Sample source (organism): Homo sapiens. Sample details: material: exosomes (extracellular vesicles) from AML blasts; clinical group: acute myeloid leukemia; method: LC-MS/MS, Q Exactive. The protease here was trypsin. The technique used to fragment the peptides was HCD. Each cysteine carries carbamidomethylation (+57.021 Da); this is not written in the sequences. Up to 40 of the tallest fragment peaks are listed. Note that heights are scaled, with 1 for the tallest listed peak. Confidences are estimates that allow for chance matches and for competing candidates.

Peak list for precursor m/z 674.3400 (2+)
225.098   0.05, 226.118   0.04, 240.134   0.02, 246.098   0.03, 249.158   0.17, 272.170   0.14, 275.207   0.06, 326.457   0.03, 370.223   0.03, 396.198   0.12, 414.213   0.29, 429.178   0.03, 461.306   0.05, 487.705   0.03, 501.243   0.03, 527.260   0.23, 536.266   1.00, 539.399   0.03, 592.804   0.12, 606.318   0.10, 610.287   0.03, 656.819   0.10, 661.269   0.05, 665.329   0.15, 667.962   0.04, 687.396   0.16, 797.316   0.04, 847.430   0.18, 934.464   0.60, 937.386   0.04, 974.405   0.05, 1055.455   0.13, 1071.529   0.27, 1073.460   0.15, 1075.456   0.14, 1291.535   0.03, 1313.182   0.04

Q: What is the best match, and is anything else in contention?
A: YLHSCPESVKK
Estimated confidence: 99%

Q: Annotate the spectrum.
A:
internal HS 225.10
a2+ 249.16
y2+ 275.21
b3-H2O+ 396.20
b3+ 414.21
y4+ 461.31
b8++ 487.71
b4+ 501.24
y9-H2O++ 527.26
y9++ 536.27
y10++ 592.80
b5+ 661.27
prec-H2O++ 665.33
y6+ 687.40
y7+ 847.43
y8+ 934.46
b8+ 974.41
b9-H2O+ 1055.46
y9+ 1071.53
b9+ 1073.46

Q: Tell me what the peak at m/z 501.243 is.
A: The identity of the m/z 501.243 peak is b4+: the first 4 residues (YLHS), charge 1+.

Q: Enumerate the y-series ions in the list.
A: y2, y4, y6, y7, y8, y9 and y10.

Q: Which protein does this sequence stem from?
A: 5'-nucleotidase domain-containing protein 1 (NT5DC1, Q5TFE4), residues 193 to 203.